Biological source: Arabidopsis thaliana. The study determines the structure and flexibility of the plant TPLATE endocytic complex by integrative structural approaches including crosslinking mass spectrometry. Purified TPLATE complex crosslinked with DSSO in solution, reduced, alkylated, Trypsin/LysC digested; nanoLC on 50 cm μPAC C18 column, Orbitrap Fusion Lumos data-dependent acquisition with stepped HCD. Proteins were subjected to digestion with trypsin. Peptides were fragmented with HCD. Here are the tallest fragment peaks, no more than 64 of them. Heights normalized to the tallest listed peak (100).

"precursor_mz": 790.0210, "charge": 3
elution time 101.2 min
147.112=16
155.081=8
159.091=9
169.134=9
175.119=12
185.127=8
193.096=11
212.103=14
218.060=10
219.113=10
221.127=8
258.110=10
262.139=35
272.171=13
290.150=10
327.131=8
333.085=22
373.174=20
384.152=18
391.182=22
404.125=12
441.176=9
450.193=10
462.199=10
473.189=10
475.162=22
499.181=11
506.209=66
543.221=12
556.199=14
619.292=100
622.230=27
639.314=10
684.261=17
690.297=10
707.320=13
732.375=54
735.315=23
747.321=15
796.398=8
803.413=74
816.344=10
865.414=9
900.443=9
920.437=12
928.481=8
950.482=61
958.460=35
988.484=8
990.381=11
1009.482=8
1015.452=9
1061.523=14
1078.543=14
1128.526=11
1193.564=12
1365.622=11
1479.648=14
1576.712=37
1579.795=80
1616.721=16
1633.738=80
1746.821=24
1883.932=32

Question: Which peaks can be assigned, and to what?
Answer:
147.112: y1 +K
262.139: y2 +D
391.182: y3 +E
506.209: y4 +D
619.292: y5 +L
732.375: y6 +I
803.413: y7 +A
950.482: y8 +F
1078.543: y9 +Q
1193.564: y10 +D
1365.622: y11 +D(cam)
1479.648: y12 +N
1576.712: y13 +P
1633.738: y14 +G
1746.821: y15 +I
218.060: b2 +GC(cam)
333.085: b3 +D
404.125: b4 +A
475.162: b5 +A
622.230: b6 +F
735.315: b7 +I
373.174: y3-H2O
1061.523: y9-NH3
1616.721: y14-NH3
1009.482: y18-H2O^2+
707.320: a7
155.081: int(GP)
185.127: int(AI)
212.103: int(PN)
219.113: int(AF)
258.110: int(DAA)
290.150: int(AAF)
384.152: int(PND(cam))
441.176: int(GPND(cam))
462.199: int(DQFA)
473.189: int(LDED)
499.181: int(PND(cam)D)

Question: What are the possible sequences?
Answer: GC(cam)DAAFIGPND(cam)DQFAILDEDK - 85% / GC(cam)DAAFIGPNDD(cam)QFAILDEDK - 5%
The site of the modification is ambiguous.

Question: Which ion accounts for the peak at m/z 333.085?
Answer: m/z 333.085 corresponds to b3, i.e. the first 3 residues (GCD), charge 1+.